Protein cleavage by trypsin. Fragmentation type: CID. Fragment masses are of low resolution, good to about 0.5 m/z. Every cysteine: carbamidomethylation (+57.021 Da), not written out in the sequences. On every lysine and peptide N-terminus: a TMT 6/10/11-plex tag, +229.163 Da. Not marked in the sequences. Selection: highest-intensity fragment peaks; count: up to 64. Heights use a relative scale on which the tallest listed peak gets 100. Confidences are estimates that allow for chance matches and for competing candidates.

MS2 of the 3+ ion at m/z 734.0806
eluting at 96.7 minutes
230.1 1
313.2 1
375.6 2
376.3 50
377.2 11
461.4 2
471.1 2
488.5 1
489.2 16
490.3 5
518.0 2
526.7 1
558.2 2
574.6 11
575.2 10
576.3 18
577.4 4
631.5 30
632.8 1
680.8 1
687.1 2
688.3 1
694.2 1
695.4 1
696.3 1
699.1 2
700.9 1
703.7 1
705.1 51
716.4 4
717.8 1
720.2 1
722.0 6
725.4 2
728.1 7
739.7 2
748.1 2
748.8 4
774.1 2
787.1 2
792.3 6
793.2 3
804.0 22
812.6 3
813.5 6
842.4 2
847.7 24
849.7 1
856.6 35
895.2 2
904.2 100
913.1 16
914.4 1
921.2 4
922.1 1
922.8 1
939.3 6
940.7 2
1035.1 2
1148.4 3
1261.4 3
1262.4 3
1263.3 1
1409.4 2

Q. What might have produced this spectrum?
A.
  TLQEGYNLLFSESLK [0.99]

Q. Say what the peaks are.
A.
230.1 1 unknown
313.2 1 unknown
375.6 2 unknown
376.3 50 y1
377.2 11 y1 13C
461.4 2 unknown
471.1 2 y2-H2O
488.5 1 unknown
489.2 16 y2
490.3 5 y2 13C
518.0 2 unknown
526.7 1 unknown
558.2 2 unknown
574.6 11 unknown
575.2 10 b8^2+
576.3 18 y3
577.4 4 y3 13C
631.5 30 b9^2+
632.8 1 unknown
680.8 1 unknown
687.1 2 unknown
688.3 1 unknown
694.2 1 unknown
695.4 1 unknown
696.3 1 unknown
699.1 2 unknown
700.9 1 unknown
703.7 1 unknown
705.1 51 y4
716.4 4 unknown
717.8 1 unknown
720.2 1 unknown
722.0 6 y10^2+
725.4 2 unknown
728.1 7 p-H2O^3+
739.7 2 unknown
748.1 2 unknown
748.8 4 unknown
774.1 2 unknown
787.1 2 unknown
792.3 6 y5
793.2 3 y5 13C
804.0 22 b12-H2O^2+
812.6 3 b12^2+
813.5 6 unknown
842.4 2 unknown
847.7 24 b13-H2O^2+ or b13-NH3^2+
849.7 1 unknown
856.6 35 b13^2+
895.2 2 unknown
904.2 100 b6-NH3 or b14-H2O^2+
913.1 16 b14^2+
914.4 1 unknown
921.2 4 b6
922.1 1 b6 13C
922.8 1 unknown
939.3 6 y6
940.7 2 unknown
1035.1 2 unknown
1148.4 3 b8
1261.4 3 b9
1262.4 3 unknown
1263.3 1 unknown
1409.4 2 unknown